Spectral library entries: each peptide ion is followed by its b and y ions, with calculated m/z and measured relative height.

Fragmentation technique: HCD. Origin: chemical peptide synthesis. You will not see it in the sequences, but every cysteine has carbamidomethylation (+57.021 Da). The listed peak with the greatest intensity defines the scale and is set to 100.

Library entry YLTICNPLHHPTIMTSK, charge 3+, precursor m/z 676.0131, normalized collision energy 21
147.113: 1.00 y(1)
234.145: 1.00 y(2)
277.155: 28.00 b(2)
378.202: 9.00 b(3)
389.212: 3.00 y(7)++
526.271: 1.00 y(9)++
625.311: 2.00 b(10)++
631.340: 5.00 y(11)++
651.317: 1.00 b(5)
688.361: 7.00 y(12)++
768.377: 28.00 y(13)++
777.417: 4.00 y(7)
824.919: 22.00 y(14)++
875.442: 100.00 y(15)++
914.476: 2.00 y(8)
931.984: 6.00 y(16)++
940.463: 2.00 b(16)++

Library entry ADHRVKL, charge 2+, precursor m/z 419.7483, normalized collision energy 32
132.102: 13.00 y(1)
187.071: 10.00 b(2)
240.619: 5.00 b(4)++
260.197: 14.00 y(2)
290.154: 2.00 b(5)++
324.130: 6.00 b(3)
326.716: 100.00 y(5)++
354.201: 42.99 b(6)++
359.265: 4.00 y(3)
384.230: 24.00 y(6)++
480.231: 29.00 b(4)
515.366: 29.00 y(4)
579.300: 10.00 b(5)
652.425: 46.00 y(5)
707.395: 9.00 b(6)
767.452: 8.00 y(6)

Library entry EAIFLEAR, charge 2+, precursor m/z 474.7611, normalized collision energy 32
175.119: 21.00 y(1)
201.087: 26.00 b(2)
246.156: 34.01 y(2)
314.171: 5.00 b(3)
318.179: 2.00 y(5)++
375.199: 34.01 y(3)
488.283: 62.99 y(4)
635.351: 100.00 y(5)
748.435: 23.00 y(6)
819.472: 3.00 y(7)

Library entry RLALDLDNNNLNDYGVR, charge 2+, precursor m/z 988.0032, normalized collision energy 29
175.119: 18.99 y(1)
270.192: 2.00 b(2)
331.209: 4.00 y(3)
341.230: 2.00 b(3)
454.314: 4.00 b(4)
494.272: 100.00 y(4)
569.341: 62.99 b(5)
609.299: 3.00 y(5)
682.425: 5.00 b(6)
723.342: 2.00 y(6)
741.371: 2.00 b(13)++
797.452: 50.98 b(7)
836.426: 3.00 y(7)
911.495: 3.00 b(8)
950.469: 3.00 y(8)
1025.537: 2.00 b(9)
1064.512: 2.00 y(9)
1139.580: 3.00 b(10)
1178.555: 38.99 y(10)
1252.664: 3.00 b(11)
1293.582: 4.00 y(11)
1366.707: 3.00 b(12)
1406.666: 37.01 y(12)
1481.734: 42.99 b(13)
1521.693: 3.00 y(13)
1644.798: 1.00 b(14)
1701.819: 2.00 b(15)
1705.814: 2.00 y(15)
1800.887: 4.00 b(16)
1818.898: 3.00 y(16)

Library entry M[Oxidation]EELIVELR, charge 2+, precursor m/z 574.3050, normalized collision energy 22
175.119: 10.00 y(1)
277.085: 68.02 b(2)
288.203: 29.00 y(2)
406.128: 62.99 b(3)
417.246: 43.99 y(3)
516.314: 100.00 y(4)
519.212: 56.01 b(4)
629.398: 72.02 y(5)
632.296: 29.00 b(5)
731.364: 11.00 b(6)
742.482: 50.00 y(6)
860.407: 6.00 b(7)
871.525: 45.00 y(7)
973.491: 2.00 b(8)
1000.567: 6.00 y(8)

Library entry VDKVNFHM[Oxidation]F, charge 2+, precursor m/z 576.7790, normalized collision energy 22
166.086: 5.00 y(1)
215.103: 9.00 b(2)
313.122: 34.01 y(2)
343.198: 13.00 b(3)
420.722: 8.00 b(7)++
442.266: 35.01 b(4)
450.181: 20.00 y(3)
469.731: 100.00 y(7)++
494.239: 71.00 b(8)++
527.245: 54.00 y(8)++
556.309: 12.00 b(5)
597.249: 18.01 y(4)
703.377: 13.00 b(6)
711.292: 50.98 y(5)
810.360: 52.98 y(6)
840.436: 35.01 b(7)
938.455: 12.00 y(7)
1053.482: 9.00 y(8)

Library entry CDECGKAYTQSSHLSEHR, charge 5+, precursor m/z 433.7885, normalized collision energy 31
156.593: 3.00 y(2)++
175.119: 37.99 y(1)
260.137: 2.00 y(6)+++
276.065: 20.00 b(2)
312.178: 60.01 y(2)
318.158: 4.00 y(8)+++
321.172: 4.00 y(5)++
389.701: 54.00 y(6)++
405.107: 18.99 b(3)
411.149: 15.00 b(7)++
433.217: 27.00 y(7)++
441.220: 16.00 y(3)
476.733: 54.00 y(8)++
528.253: 100.00 y(4)
534.266: 7.00 y(14)+++
540.763: 11.00 y(9)++
543.205: 3.00 b(9)++
565.138: 8.00 b(4)
587.609: 8.00 y(15)+++
591.286: 18.01 y(10)++
622.160: 4.00 b(5)
641.337: 75.00 y(5)
672.818: 4.00 y(11)++
708.337: 3.00 y(12)++
750.255: 8.00 b(6)
778.395: 12.00 y(6)
821.292: 16.00 b(7)
865.427: 3.00 y(7)
952.460: 3.00 y(8)
984.355: 3.00 b(8)

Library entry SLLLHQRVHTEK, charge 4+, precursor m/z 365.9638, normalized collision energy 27
147.113: 15.00 y(1)
201.123: 16.00 b(2)
276.155: 4.00 y(2)
345.521: 50.00 y(8)+++
377.203: 9.00 y(3)
383.216: 33.01 y(9)+++
385.219: 4.00 y(6)++
420.911: 68.99 y(10)+++
449.249: 27.00 y(7)++
458.605: 9.00 y(11)+++
514.262: 3.00 y(4)
517.778: 100.00 y(8)++
574.320: 49.00 y(9)++
613.330: 2.00 y(5)
630.862: 10.00 y(10)++
897.490: 5.00 y(7)

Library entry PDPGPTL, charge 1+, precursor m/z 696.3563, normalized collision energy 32
213.087: 10.00 b(2)
233.150: 3.00 y(2)
310.140: 3.00 b(3)
330.202: 32.01 y(3)
367.161: 9.00 b(4)
387.224: 12.00 y(4)
484.277: 100.00 y(5)
565.262: 2.00 b(6)
599.304: 11.00 y(6)

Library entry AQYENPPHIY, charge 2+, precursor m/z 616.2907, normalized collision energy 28
182.081: 20.00 y(1)
200.103: 64.01 b(2)
295.165: 3.00 y(2)
363.166: 10.00 b(3)
432.224: 9.00 y(3)
469.212: 2.00 b(8)++
492.209: 5.00 b(4)
516.743: 5.00 y(8)++
529.277: 13.00 y(4)
580.772: 2.00 y(9)++
606.252: 4.00 b(5)
626.330: 100.00 y(5)
740.373: 24.00 y(6)
869.415: 18.01 y(7)
937.416: 2.00 b(8)
1032.479: 89.99 y(8)

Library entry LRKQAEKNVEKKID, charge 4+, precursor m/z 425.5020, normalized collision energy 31
134.045: 100.00 y(1)
247.129: 25.00 y(2)
252.163: 16.66 y(4)++
263.677: 33.33 b(4)++
270.192: 25.00 b(2)
316.684: 16.66 y(5)++
356.549: 16.66 b(9)+++
366.219: 25.00 y(6)++
375.224: 66.65 y(3)
391.887: 16.66 y(10)+++
398.287: 83.35 b(3)
423.240: 16.66 y(7)++
427.764: 50.00 b(7)++
477.272: 16.66 y(12)+++
484.785: 58.35 b(8)++
484.960: 75.00 b(12)+++
487.287: 41.67 y(8)++
503.319: 91.65 y(4)
522.654: 58.35 b(13)+++
529.306: 33.33 y(13)+++
534.320: 33.33 b(9)++
551.809: 33.33 y(9)++
587.327: 66.65 y(10)++
598.841: 25.00 b(10)++
632.361: 75.00 y(5)
662.888: 25.00 b(11)++
726.426: 25.00 b(6)
726.936: 16.66 b(12)++
731.430: 16.66 y(6)
845.473: 16.66 y(7)

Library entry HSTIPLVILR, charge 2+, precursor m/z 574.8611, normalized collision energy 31
175.119: 15.00 y(1)
225.098: 58.98 b(2)
288.203: 3.00 y(2)
326.146: 12.00 b(3)
355.750: 4.00 y(6)++
374.721: 1.00 b(7)++
401.287: 2.00 y(3)
439.230: 15.00 b(4)
500.355: 3.00 y(4)
613.440: 2.00 y(5)
649.367: 1.00 b(6)
710.492: 100.00 y(6)
748.435: 3.00 b(7)
823.576: 17.00 y(7)
861.519: 1.00 b(8)
924.624: 64.01 y(8)
1011.656: 74.02 y(9)

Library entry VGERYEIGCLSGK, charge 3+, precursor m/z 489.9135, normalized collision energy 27
147.113: 2.00 y(1)
157.097: 3.00 b(2)
204.134: 3.00 y(2)
282.644: 1.00 y(5)++
291.166: 7.00 y(3)
311.155: 2.00 y(6)++
367.677: 4.00 b(6)++
404.250: 5.00 y(4)
564.281: 5.00 y(5)
591.800: 3.00 y(10)++
621.302: 26.00 y(6)
656.322: 13.00 y(11)++
684.832: 100.00 y(12)++
734.347: 20.00 b(6)
847.431: 2.00 b(7)
904.452: 2.00 b(8)

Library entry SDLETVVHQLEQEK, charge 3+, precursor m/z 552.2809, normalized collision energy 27
147.113: 5.00 y(1)
203.066: 38.99 b(2)
276.155: 3.00 y(2)
316.150: 12.00 b(3)
404.214: 3.00 y(3)
445.193: 4.00 b(4)
456.233: 13.00 y(7)++
505.767: 17.00 y(8)++
533.257: 5.00 y(4)
555.301: 13.00 y(9)++
605.825: 95.02 y(10)++
646.341: 6.00 y(5)
670.346: 87.99 y(11)++
726.888: 100.00 y(12)++
774.399: 9.00 y(6)
784.402: 18.01 y(13)++
911.458: 15.00 y(7)
1010.527: 7.00 y(8)
1109.595: 2.00 y(9)
1210.643: 1.00 y(10)